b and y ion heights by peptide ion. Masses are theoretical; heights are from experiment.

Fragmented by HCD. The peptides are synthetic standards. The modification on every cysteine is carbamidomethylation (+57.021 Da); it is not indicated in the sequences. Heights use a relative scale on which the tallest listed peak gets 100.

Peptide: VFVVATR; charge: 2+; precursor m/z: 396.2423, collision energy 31
MZ=545.341 relInt=100 assignment=y_5
MZ=446.272 relInt=62 assignment=y_4
MZ=247.144 relInt=41 assignment=b_2
MZ=347.204 relInt=24 assignment=y_3
MZ=692.409 relInt=22 assignment=y_6
MZ=175.119 relInt=15 assignment=y_1
MZ=276.167 relInt=4 assignment=y_2
MZ=346.213 relInt=4 assignment=b_3

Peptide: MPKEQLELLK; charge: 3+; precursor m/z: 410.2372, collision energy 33
MZ=147.113 relInt=100 assignment=y_1
MZ=549.332 relInt=94 assignment=y_9^2
MZ=872.509 relInt=73 assignment=y_7
MZ=260.197 relInt=61 assignment=y_2
MZ=500.806 relInt=55 assignment=y_8^2
MZ=373.281 relInt=41 assignment=y_3
MZ=502.324 relInt=36 assignment=y_4
MZ=1000.604 relInt=24 assignment=y_8
MZ=615.408 relInt=19 assignment=y_5
MZ=743.466 relInt=18 assignment=y_6
MZ=614.297 relInt=7 assignment=b_5
MZ=372.237 relInt=4 assignment=y_6^2
MZ=856.423 relInt=4 assignment=b_7
MZ=486.238 relInt=3 assignment=b_4
MZ=229.101 relInt=2 assignment=b_2
MZ=364.194 relInt=1 assignment=b_6^2

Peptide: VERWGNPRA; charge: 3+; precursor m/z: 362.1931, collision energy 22
MZ=493.252 relInt=100 assignment=y_8^2
MZ=428.730 relInt=22 assignment=y_7^2
MZ=343.209 relInt=17 assignment=y_3
MZ=628.320 relInt=4 assignment=b_5
MZ=172.108 relInt=3 assignment=y_3^2
MZ=457.252 relInt=3 assignment=y_4
MZ=514.273 relInt=3 assignment=y_5
MZ=229.118 relInt=2 assignment=b_2
MZ=371.685 relInt=2 assignment=b_6^2
MZ=420.212 relInt=2 assignment=b_7^2
MZ=742.363 relInt=2 assignment=b_6

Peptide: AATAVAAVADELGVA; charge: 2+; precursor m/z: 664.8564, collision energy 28
MZ=556.309 relInt=100 assignment=b_7
MZ=655.377 relInt=73 assignment=b_8
MZ=414.235 relInt=72 assignment=b_5
MZ=485.272 relInt=68 assignment=b_6
MZ=315.166 relInt=53 assignment=b_4
MZ=1140.589 relInt=52 assignment=b_13
MZ=970.484 relInt=50 assignment=b_11
MZ=189.123 relInt=35 assignment=y_2
MZ=244.129 relInt=24 assignment=b_3
MZ=726.414 relInt=22 assignment=b_9
MZ=246.145 relInt=17 assignment=y_3
MZ=674.336 relInt=17 assignment=y_7
MZ=359.229 relInt=14 assignment=y_4
MZ=841.441 relInt=13 assignment=b_10
MZ=773.404 relInt=12 assignment=y_8
MZ=1083.568 relInt=12 assignment=b_12
MZ=143.081 relInt=10 assignment=b_2
MZ=844.441 relInt=5 assignment=y_9
MZ=915.478 relInt=5 assignment=y_10
MZ=603.298 relInt=4 assignment=y_6
MZ=488.271 relInt=2 assignment=y_5
MZ=1014.547 relInt=2 assignment=y_11

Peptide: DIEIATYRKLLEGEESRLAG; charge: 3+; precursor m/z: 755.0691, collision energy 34
MZ=896.981 relInt=100 assignment=y_16^2
MZ=229.118 relInt=66 assignment=b_2
MZ=1018.045 relInt=65 assignment=y_18^2
MZ=358.161 relInt=64 assignment=b_3
MZ=953.523 relInt=52 assignment=y_17^2
MZ=861.463 relInt=35 assignment=y_15^2
MZ=818.400 relInt=26 assignment=y_8
MZ=503.294 relInt=17 assignment=y_5
MZ=810.939 relInt=15 assignment=y_14^2
MZ=947.443 relInt=14 assignment=y_9
MZ=632.336 relInt=9 assignment=y_6
MZ=1060.527 relInt=9 assignment=y_10
MZ=471.245 relInt=7 assignment=b_4
MZ=729.407 relInt=5 assignment=y_13^2
MZ=602.340 relInt=4 assignment=b_10^2
MZ=761.379 relInt=3 assignment=y_7
MZ=1090.589 relInt=3 assignment=b_9
MZ=1173.611 relInt=3 assignment=y_11
MZ=542.282 relInt=2 assignment=b_5
MZ=651.357 relInt=2 assignment=y_12^2
MZ=723.404 relInt=2 assignment=b_12^2
MZ=1301.706 relInt=2 assignment=y_12
MZ=658.882 relInt=1 assignment=b_11^2
MZ=816.436 relInt=1 assignment=b_14^2

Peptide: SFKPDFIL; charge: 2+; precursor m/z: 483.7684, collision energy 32
MZ=722.351 relInt=100 assignment=b_6
MZ=132.102 relInt=63 assignment=y_1
MZ=835.435 relInt=18 assignment=b_7
MZ=575.282 relInt=16 assignment=b_5
MZ=732.429 relInt=10 assignment=y_6
MZ=245.186 relInt=9 assignment=y_2
MZ=235.108 relInt=6 assignment=b_2
MZ=460.255 relInt=5 assignment=b_4
MZ=363.203 relInt=4 assignment=b_3
MZ=288.145 relInt=2 assignment=b_5^2
MZ=604.334 relInt=1 assignment=y_5

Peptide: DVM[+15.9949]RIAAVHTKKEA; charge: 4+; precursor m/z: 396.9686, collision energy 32
MZ=457.591 relInt=100 assignment=y_12^3
MZ=357.201 relInt=81 assignment=y_6^2
MZ=576.335 relInt=67 assignment=y_5
MZ=477.772 relInt=53 assignment=y_9^2
MZ=442.253 relInt=42 assignment=y_8^2
MZ=347.193 relInt=39 assignment=y_3
MZ=713.394 relInt=39 assignment=y_6
MZ=215.103 relInt=28 assignment=b_2
MZ=406.735 relInt=22 assignment=y_7^2
MZ=475.287 relInt=22 assignment=y_4
MZ=408.579 relInt=17 assignment=y_11^3
MZ=259.623 relInt=14 assignment=b_4^2
MZ=490.613 relInt=11 assignment=y_13^3
MZ=288.671 relInt=8 assignment=y_5^2
MZ=518.239 relInt=8 assignment=b_4
MZ=219.098 relInt=6 assignment=y_2